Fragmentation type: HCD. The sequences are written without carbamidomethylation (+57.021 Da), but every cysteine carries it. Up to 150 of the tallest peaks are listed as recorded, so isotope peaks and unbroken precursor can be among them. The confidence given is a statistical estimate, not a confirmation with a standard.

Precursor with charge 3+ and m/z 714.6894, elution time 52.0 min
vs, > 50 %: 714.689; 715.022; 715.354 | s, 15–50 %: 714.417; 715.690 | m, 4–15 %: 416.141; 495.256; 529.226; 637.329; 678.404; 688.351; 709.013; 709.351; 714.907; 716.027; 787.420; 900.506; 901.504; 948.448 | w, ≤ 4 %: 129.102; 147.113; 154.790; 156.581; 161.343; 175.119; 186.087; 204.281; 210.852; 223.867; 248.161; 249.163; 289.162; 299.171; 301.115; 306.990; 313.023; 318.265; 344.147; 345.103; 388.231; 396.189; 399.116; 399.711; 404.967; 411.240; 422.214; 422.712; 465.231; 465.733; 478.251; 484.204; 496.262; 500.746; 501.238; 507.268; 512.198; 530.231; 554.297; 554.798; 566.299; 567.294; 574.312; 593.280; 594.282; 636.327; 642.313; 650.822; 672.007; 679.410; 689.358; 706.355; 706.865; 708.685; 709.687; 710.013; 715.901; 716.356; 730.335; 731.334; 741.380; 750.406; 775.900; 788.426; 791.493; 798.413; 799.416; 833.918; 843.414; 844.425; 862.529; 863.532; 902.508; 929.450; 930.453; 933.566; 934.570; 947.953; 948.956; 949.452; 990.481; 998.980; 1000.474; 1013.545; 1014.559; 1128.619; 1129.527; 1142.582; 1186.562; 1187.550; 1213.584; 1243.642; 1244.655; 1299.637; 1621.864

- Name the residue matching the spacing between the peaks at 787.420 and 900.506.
  The observed gap, 113.086, agrees with the residue mass of leucine or isoleucine (L/I), 113.084.

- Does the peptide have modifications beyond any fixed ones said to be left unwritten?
  No.

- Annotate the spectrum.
  y1+ at 175.119, y2+ at 289.162, internal-DGQ at 301.115, internal-DDI at 344.147, internal-NDD at 345.103, y3+ at 388.231, internal-ANDD at 416.141, y4+ at 574.312, y5+ at 688.351, y5+ isotope at 689.358, y12-NH3++ at 706.355, parent-H2O+++ at 708.685, parent-NH3+++ at 709.013, parent-NH3+++ isotope at 709.351, parent-NH3+++ 2nd isotope at 709.687, parent+++ at 714.689, parent+++ isotope at 715.022, parent+++ 2nd isotope at 715.354, parent+++ 3rd isotope at 715.690, y6+ at 787.420, y6+ isotope at 788.426, y7+ at 900.506, y7+ isotope at 901.504, y7+ 2nd isotope at 902.508, y9+ at 1128.619, y10+ at 1243.642, y10+ isotope at 1244.655

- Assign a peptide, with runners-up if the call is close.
  DLGDGQKANDDIIVNWVNR (confidence 99%)
Probably co-isolated: ERVEAVNMAEGIIHDTETK/3 at m/z 714.69, with y1+ at 147.113, y2+ at 248.161, y4+ at 478.251, y5+ at 593.280, y6+ at 730.335, b7+ at 798.413, b8+ at 929.450, b10+ at 1129.527, b12+ at 1299.637